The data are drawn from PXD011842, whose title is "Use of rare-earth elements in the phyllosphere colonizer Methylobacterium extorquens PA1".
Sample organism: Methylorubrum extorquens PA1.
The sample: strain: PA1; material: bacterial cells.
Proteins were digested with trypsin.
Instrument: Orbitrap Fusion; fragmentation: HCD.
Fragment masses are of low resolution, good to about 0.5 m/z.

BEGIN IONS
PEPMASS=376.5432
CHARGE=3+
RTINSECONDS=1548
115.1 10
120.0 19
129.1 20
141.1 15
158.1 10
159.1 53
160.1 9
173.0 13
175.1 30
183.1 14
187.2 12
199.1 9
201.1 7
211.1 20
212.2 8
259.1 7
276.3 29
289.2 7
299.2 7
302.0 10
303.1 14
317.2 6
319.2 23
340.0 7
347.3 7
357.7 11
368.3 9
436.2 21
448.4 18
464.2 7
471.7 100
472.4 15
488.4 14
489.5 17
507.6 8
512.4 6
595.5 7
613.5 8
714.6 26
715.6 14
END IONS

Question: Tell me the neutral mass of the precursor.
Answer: Multiplying (m/z − 1.00728) by 3 gives a neutral mass of 1126.608 Da.

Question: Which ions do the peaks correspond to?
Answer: 471.7 = y(8) 2+, 159.1 = a(2), 175.1 = y(1), 276.3 = y(2), 714.6 = y(6), 436.2 = y(7) 2+, 715.6 = y(6) isotope, 488.4 = y(4), 187.2 = b(2), 357.7 = y(6) 2+, 368.3 = b(7)-H2O 2+, 259.1 = y(2)-NH3

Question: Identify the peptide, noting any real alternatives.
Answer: DAARPELVTR (high)

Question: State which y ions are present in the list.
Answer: y1, y2, y4, y6, y7 and y8.